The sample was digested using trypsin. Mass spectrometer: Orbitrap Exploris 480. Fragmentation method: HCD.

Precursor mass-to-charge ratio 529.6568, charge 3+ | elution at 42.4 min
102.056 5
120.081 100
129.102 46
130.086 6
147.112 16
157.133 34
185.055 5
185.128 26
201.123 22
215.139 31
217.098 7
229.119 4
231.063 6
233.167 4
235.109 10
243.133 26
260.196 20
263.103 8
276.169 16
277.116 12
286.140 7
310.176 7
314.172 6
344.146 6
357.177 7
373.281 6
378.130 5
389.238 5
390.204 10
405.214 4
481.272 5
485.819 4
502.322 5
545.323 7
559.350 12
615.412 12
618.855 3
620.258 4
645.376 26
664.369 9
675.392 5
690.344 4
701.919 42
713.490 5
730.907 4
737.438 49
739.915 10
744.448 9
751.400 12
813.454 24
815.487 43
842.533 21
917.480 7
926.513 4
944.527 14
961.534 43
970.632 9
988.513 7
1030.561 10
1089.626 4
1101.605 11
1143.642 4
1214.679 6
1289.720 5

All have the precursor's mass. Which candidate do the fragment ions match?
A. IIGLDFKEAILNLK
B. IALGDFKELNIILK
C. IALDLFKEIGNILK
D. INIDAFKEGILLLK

B - IALGDFKELNIILK. Counting the matched b and y ions gives 3 for A, 13 for B, 8 for C and 7 for D.

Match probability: 99%
Peaks accounted for: imm(F) (120.08), y_13++ (737.44), y_1-H2O (129.10), y_12++ (701.92), a_2 (157.13), internal EL-CO (215.14), y_11++ (645.38), internal EL (243.13), b_2 (185.13), y_7 (842.53), y_2 (260.20), internal FK (276.17), y_1 (147.11), y_9++ (559.35), internal DF-CO (235.11), y_8 (970.63), internal DF (263.10), internal ELN (357.18), internal LGD (286.14), b_11 (1214.68), y_3 (373.28), y_1-NH3 (130.09), y_6 (713.49), imm(E) (102.06), y_8++ (485.82), internal FKE (405.21)